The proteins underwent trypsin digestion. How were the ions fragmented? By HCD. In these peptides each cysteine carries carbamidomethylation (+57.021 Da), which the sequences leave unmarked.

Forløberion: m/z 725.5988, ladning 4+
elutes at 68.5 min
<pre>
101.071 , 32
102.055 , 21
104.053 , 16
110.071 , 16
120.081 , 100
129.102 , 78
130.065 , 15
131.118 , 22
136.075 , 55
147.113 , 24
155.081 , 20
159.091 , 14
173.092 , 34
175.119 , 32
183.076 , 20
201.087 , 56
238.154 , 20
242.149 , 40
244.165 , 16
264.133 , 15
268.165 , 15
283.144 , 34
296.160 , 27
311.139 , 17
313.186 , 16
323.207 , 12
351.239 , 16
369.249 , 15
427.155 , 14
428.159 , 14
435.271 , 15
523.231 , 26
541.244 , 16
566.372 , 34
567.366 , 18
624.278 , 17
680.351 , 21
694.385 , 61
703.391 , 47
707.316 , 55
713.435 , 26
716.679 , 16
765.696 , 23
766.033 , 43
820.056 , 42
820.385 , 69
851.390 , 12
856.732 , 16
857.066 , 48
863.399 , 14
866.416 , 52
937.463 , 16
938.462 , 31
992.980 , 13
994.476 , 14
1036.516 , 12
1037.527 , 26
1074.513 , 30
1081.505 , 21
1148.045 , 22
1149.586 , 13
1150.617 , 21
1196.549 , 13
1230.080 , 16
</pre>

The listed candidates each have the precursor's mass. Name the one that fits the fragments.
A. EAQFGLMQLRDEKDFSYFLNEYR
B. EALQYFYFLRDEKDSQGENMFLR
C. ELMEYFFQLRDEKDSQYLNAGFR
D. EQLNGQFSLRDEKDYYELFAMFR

Option B.

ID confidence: 0.99
Annotation: 101.071 imm Q, 102.055 a1+, 104.053 imm M, 120.081 imm F, 136.075 imm Y, 173.092 a2+, 175.119 y1+, 183.076 b2-H2O+, 201.087 b2+, 296.160 b3-H2O+, 313.186 internal ALQ, 435.271 y3+, 680.351 y5+, 716.679 y17+++, 765.696 y18+++, 766.033 y18+++ isotope, 820.056 y19+++, 820.385 y19+++ isotope, 866.416 y7+, 992.980 y16++, 994.476 y8+, 1074.513 y17++, 1081.505 y9+, 1148.045 y18++, 1196.549 y10+